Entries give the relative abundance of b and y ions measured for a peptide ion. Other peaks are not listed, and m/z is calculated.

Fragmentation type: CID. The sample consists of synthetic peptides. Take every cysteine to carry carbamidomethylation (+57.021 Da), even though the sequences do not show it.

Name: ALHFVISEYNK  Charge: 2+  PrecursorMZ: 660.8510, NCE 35
* 261.16 -> 4 "y2"
* 322.19 -> 28 "b3"
* 384.72 -> 2 "b7(2+)"
* 424.22 -> 10 "y3"
* 469.26 -> 18 "b4"
* 500.26 -> 1 "y8(2+)"
* 553.26 -> 8 "y4"
* 568.32 -> 100 "b5"
* 625.33 -> 6 "y10(2+)"
* 640.29 -> 31 "y5"
* 681.41 -> 19 "b6"
* 753.38 -> 38 "y6"
* 768.44 -> 6 "b7"
* 852.45 -> 47 "y7"
* 897.48 -> 6 "b8"
* 999.51 -> 61 "y8"
* 1060.55 -> 7 "b9"
* 1136.57 -> 5 "y9"
* 1174.59 -> 4 "b10"

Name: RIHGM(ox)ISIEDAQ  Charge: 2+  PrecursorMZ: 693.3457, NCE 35
* 218.11 -> 3 "y2"
* 270.19 -> 7 "b2"
* 333.14 -> 3 "y3"
* 362.70 -> 6 "b6(2+)"
* 406.22 -> 5 "b7(2+)"
* 407.25 -> 18 "b3"
* 462.18 -> 12 "y4"
* 462.76 -> 7 "b8(2+)"
* 464.27 -> 5 "b4"
* 527.28 -> 26 "b9(2+)"
* 558.75 -> 8 "y10(2+)"
* 575.27 -> 14 "y5"
* 584.79 -> 100 "b10(2+)"
* 611.31 -> 27 "b5"
* 615.30 -> 4 "y11(2+)"
* 620.31 -> 92 "b11(2+)"
* 662.30 -> 41 "y6"
* 724.39 -> 24 "b6"
* 775.38 -> 4 "y7"
* 811.42 -> 9 "b7"
* 922.42 -> 2 "y8"
* 924.51 -> 42 "b8"
* 979.44 -> 10 "y9"
* 1053.55 -> 27 "b9"
* 1116.50 -> 7 "y10"
* 1168.58 -> 19 "b10"
* 1239.61 -> 23 "b11"

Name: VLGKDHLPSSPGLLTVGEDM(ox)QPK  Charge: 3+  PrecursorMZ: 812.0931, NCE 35
* 244.17 -> 3 "y2"
* 372.22 -> 2 "y3"
* 398.28 -> 2 "b4"
* 460.21 -> 4 "y8(2+)"
* 510.74 -> 4 "y9(2+)"
* 513.30 -> 4 "b5"
* 517.79 -> 2 "b10(2+)"
* 519.26 -> 14 "y4"
* 566.31 -> 2 "b11(2+)"
* 567.28 -> 5 "y10(2+)"
* 594.82 -> 5 "b12(2+)"
* 634.29 -> 22 "y5"
* 650.36 -> 7 "b6"
* 651.36 -> 43 "b13(2+)"
* 652.33 -> 20 "y12(2+)"
* 700.86 -> 36 "y13(2+)"
* 707.91 -> 96 "b14(2+)"
* 744.37 -> 12 "y14(2+)"
* 758.43 -> 80 "b15(2+)"
* 763.33 -> 81 "y6"
* 787.89 -> 11 "y15(2+)"
* 820.35 -> 100 "y7"
* 836.48 -> 75 "b17(2+)"
* 860.50 -> 2 "b8"
* 892.96 -> 7 "y17(2+)"
* 901.00 -> 22 "b18(2+)"
* 919.42 -> 54 "y8"
* 947.53 -> 5 "b9"
* 958.51 -> 15 "b19(2+)"
* 961.49 -> 4 "y18(2+)"
* 1019.00 -> 2 "y19(2+)"
* 1020.47 -> 73 "y9"
* 1032.03 -> 16 "b20(2+)"
* 1034.56 -> 19 "b10"
* 1083.05 -> 3 "y20(2+)"
* 1096.06 -> 29 "b21(2+)"
* 1111.56 -> 8 "y21(2+)"
* 1133.55 -> 26 "y10"
* 1144.58 -> 3 "b22(2+)"
* 1188.64 -> 3 "b12"
* 1301.72 -> 5 "b13"
* 1303.66 -> 3 "y12"
* 1400.71 -> 2 "y13"
* 1414.81 -> 4 "b14"

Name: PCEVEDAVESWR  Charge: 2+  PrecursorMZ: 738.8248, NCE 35
* 258.09 -> 24 "b2"
* 361.20 -> 6 "y2"
* 374.19 -> 1 "y6(2+)"
* 387.13 -> 43 "b3"
* 448.23 -> 36 "y3"
* 486.20 -> 36 "b4"
* 545.76 -> 2 "y9(2+)"
* 577.27 -> 56 "y4"
* 615.24 -> 25 "b5"
* 676.34 -> 37 "y5"
* 690.30 -> 13 "y11(2+)"
* 730.27 -> 68 "b6"
* 747.38 -> 47 "y6"
* 801.31 -> 11 "b7"
* 862.41 -> 56 "y7"
* 900.38 -> 14 "b8"
* 991.45 -> 100 "y8"
* 1029.42 -> 20 "b9"
* 1090.52 -> 57 "y9"
* 1116.45 -> 4 "b10"
* 1219.56 -> 71 "y10"
* 1302.53 -> 2 "b11"
* 1379.59 -> 10 "y11"

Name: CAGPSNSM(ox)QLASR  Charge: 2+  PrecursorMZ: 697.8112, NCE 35
* 232.08 -> 3 "b2"
* 262.15 -> 11 "y2"
* 289.10 -> 6 "b3"
* 333.19 -> 13 "y3"
* 446.27 -> 10 "y4"
* 473.18 -> 2 "b5"
* 553.77 -> 24 "y10(2+)"
* 574.33 -> 9 "y5"
* 582.28 -> 100 "y11(2+)"
* 587.22 -> 4 "b6"
* 617.80 -> 5 "y12(2+)"
* 674.26 -> 3 "b7"
* 721.37 -> 8 "y6"
* 808.40 -> 19 "y7"
* 821.29 -> 2 "b8"
* 922.44 -> 13 "y8"
* 949.35 -> 2 "b9"
* 1009.47 -> 3 "y9"
* 1062.43 -> 6 "b10"
* 1106.53 -> 14 "y10"
* 1133.47 -> 6 "b11"
* 1163.55 -> 15 "y11"
* 1220.50 -> 2 "b12"